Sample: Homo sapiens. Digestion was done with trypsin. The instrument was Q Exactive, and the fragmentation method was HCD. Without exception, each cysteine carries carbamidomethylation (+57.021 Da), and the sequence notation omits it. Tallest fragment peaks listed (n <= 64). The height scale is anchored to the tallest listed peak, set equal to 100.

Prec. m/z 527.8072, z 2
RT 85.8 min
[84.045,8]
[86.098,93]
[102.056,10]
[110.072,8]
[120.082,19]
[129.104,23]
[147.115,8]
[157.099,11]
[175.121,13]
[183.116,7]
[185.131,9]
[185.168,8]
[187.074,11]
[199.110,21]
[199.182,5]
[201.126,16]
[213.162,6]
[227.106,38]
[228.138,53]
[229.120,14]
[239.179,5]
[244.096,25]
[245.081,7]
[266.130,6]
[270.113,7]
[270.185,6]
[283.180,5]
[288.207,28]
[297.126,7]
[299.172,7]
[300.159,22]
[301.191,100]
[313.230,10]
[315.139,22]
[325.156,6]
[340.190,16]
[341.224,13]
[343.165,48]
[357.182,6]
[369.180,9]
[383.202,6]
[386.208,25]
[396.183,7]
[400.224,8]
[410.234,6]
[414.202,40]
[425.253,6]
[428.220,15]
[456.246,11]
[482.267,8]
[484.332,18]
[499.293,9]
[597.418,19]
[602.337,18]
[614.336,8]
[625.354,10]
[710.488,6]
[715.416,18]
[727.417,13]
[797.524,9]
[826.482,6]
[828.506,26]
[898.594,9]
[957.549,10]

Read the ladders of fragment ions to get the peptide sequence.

With a charge of 2+, the precursor at m/z 527.8072 amounts to 1053.600 Da as a neutral molecule.

From a start of water plus a proton (19.018), the y ions read from the C-terminal end:
y1 175.121: +156.103 = R
y2 288.207: +113.086 = L/I
y? 602.337: +314.130 = a mass that would fit Q + W
y? 715.416: +113.079 = L/I
y? 828.506: +113.090 = L/I
y? 957.549: +129.043 = E
Intact peptide (MH+) less the final y ion: 97.06 = P

b series from the N-terminal end, starting value H+ (1.007):
b2 227.106: +226.099 = a mass that would fit E + P
b3 340.190: +113.084 = L/I

The steps fix PELL[gap 314.130]LR, where a mass stands for residues that they leave open. Each L may be isoleucine.

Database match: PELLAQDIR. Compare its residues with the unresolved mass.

AQD accounts for the 314.130 gap (calc. 314.123).
Whole peptide: calculated 1053.582 Da, measured 1053.600.

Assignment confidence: firm
Ions assigned: E-H2O immonium = 84.045, L/I immonium = 86.098, E immonium = 102.056, y1 = 175.121, a2 = 199.110, b2 = 227.106, y2 = 288.207, b3 = 340.190, QDI internal = 357.182, y3-NH3 = 386.208, LAQD internal = 428.220, y5 = 602.337, y6 = 715.416, y7 = 828.506, y8 = 957.549